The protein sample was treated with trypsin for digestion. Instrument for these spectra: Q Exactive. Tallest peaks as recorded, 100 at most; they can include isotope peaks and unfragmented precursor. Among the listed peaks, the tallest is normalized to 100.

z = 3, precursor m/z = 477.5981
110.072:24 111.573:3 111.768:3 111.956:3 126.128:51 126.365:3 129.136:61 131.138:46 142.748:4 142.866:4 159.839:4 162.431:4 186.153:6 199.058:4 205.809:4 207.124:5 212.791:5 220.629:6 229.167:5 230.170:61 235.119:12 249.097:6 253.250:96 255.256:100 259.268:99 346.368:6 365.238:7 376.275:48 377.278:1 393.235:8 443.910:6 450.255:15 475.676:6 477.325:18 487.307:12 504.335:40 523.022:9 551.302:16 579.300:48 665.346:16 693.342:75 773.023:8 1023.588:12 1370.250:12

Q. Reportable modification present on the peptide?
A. Yep: a TMT 6/10/11-plex tag on the N-terminus and a TMT 6/10/11-plex tag on K8.

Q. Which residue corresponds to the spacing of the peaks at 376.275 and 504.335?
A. Peak-to-peak difference 128.060; matches glutamine (Q), residue mass 128.059.

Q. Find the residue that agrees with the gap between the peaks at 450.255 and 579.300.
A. The observed gap, 129.045, agrees with the residue mass of glutamate (E), 129.043.

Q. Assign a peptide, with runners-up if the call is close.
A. [+229.1629]-YGENPHQK[+229.1629] [near certain]

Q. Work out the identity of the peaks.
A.
  110.072 imm(H)
  126.128 reporter ion
  129.136 reporter ion
  131.138 reporter ion
  230.170 whole tag
  365.238 a(1)
  376.275 y(1)
  377.278 y(1)+i
  393.235 b(1)
  450.255 b(2)
  487.307 y(2)-NH3
  504.335 y(2)
  551.302 a(3)
  579.300 b(3)
  665.346 a(4)
  693.342 b(4)

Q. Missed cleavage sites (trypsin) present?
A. Missed sites: 0.